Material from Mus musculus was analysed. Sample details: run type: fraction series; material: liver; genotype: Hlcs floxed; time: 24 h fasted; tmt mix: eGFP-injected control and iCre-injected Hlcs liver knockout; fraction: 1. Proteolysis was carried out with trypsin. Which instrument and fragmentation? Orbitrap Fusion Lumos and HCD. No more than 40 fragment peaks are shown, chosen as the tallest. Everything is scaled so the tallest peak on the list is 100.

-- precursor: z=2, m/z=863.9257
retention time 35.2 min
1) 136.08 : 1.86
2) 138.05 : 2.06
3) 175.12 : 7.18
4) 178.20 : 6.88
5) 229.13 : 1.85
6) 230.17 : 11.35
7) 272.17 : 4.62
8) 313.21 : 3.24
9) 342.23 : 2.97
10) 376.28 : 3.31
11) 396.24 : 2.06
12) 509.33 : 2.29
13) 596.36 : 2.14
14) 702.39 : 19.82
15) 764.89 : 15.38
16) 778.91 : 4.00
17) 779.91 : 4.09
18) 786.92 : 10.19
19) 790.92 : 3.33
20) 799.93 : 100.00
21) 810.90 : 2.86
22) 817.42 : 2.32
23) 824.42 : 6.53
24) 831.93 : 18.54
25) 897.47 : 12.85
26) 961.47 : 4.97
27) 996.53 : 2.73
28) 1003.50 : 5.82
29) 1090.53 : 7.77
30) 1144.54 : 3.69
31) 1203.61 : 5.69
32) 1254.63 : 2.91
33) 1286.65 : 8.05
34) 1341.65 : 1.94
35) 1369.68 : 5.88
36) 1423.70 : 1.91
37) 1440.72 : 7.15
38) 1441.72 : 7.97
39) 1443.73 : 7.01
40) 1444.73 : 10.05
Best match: (tmt)-M(ox)M(ox)LSWDVSNGVAR (confidence 0.99)
Modifications: a TMT 6/10/11-plex tag on the N-terminus, oxidation on M1 and oxidation on M2 | Formula: C70[13C]4H120N19[15N]O23S2 | Monoisotopic mass: 1725.8381 Da | Precursor error: -0.7 ppm | Intensity explained: 28% | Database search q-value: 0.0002 | Measured neutral mass: 1725.837 Da | Residues the ladder does not order: M1-M2, V7-A12
Assigned peaks:
y7 702.39
precursor-CH4SO^2 831.93
intact tag 230.17
y12-CH4SO 1286.65
y10 1090.53
y1 175.12
y9 1003.50
y11 1203.61
b6-CH4SO 961.47
y8 817.42
y2-NH3 229.13